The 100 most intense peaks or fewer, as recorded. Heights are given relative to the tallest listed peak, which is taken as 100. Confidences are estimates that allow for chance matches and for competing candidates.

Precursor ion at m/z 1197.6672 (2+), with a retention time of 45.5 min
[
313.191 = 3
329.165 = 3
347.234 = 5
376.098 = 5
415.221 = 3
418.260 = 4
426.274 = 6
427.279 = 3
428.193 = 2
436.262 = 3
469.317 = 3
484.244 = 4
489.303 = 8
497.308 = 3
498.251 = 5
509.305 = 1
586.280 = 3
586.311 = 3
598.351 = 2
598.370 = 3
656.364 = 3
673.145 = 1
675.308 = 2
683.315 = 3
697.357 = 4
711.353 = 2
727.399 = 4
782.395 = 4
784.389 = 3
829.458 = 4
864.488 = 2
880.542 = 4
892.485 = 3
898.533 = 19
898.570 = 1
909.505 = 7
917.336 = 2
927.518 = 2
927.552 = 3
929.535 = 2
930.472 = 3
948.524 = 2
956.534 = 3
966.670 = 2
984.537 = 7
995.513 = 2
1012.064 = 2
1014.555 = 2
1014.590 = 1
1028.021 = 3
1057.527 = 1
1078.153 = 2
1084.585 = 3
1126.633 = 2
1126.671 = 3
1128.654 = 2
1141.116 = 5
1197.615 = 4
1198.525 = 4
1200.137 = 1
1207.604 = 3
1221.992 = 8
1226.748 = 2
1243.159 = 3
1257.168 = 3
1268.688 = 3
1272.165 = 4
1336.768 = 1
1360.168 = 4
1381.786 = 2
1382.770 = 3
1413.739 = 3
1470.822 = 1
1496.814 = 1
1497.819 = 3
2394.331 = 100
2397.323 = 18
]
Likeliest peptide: IAGLAATETVGGQVLDPGAALAASLK
P(correct): 0.99
Not ruled out: n/a
Mods: none
Elemental formula: C105H180N28O35
Calculated monoisotopic mass: 2393.3166 Da
Error: +1.4 ppm
Matched intensity: 53%
Backbone bonds with an ion: 13 of 25
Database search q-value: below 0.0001
Protein's organism: Caulobacter vibrioides
Stretches of unproven order: A2-A5, T9-V10, G12-V14, P17-L21, S24-K26
Peak assignments: prec (2394.33); y10 (898.53); y5 (489.30); b11 (984.54); b10-H2O (909.51); b5 (426.27); y3 (347.23); y25^2 (1141.12); b8 (727.40); y10-H2O (880.54); y4 (418.26); b14 (1268.69); a6 (469.32); b6 (497.31); b5 isotope (427.28); y12 (1126.63); b7 (598.35); b10 (927.52); b15 (1381.79); b16 (1496.81); y14-NH3 (1336.77)

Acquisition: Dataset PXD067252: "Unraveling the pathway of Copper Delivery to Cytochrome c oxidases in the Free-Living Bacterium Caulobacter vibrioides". Sample origin: Caulobacter vibrioides NA1000. Sample conditions: strain: NA1000; material: whole cells. Enzyme used for proteolysis: trypsin. Mass spectrometer used: timsTOF Pro.